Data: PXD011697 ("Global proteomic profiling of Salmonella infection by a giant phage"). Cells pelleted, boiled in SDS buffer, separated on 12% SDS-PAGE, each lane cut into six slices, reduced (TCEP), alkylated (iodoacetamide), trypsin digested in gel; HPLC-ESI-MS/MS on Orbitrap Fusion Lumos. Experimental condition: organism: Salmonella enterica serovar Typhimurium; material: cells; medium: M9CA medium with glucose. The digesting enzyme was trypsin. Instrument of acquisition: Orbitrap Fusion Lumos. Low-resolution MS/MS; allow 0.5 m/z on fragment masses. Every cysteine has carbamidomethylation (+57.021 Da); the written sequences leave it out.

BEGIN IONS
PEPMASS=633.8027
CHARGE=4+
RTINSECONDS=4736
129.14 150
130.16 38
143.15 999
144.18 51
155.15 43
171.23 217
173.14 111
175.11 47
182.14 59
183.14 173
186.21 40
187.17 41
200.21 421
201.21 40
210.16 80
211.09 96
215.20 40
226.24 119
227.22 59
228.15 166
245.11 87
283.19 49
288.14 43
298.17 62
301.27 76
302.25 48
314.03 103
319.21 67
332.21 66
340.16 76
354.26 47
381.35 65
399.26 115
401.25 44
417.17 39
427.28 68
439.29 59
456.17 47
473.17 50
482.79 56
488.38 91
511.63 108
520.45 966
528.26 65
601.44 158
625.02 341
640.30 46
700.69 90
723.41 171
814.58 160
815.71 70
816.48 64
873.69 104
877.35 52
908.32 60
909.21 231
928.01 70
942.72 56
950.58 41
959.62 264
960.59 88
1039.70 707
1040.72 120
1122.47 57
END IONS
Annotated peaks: 319.21 (y3) | 456.17 (y4) | 908.32 (y7) | 1122.47 (y9) | 723.41 (y12^2+) | 873.69 (y15^2+) | 909.21 (y16^2+) | 171.23 (b2) | 129.14 (y1-H2O) | 245.11 (y2-NH3) | 439.29 (y4-NH3) | 143.15 (a2) | 959.62 (y17^2+ or b10)
Suggested sequence: GIEDSLTADGKPLLDVW[Dioxidation]M[Oxidation]SHGDK, 80%; or other, 20%
Neutral mass: 2531.182 Da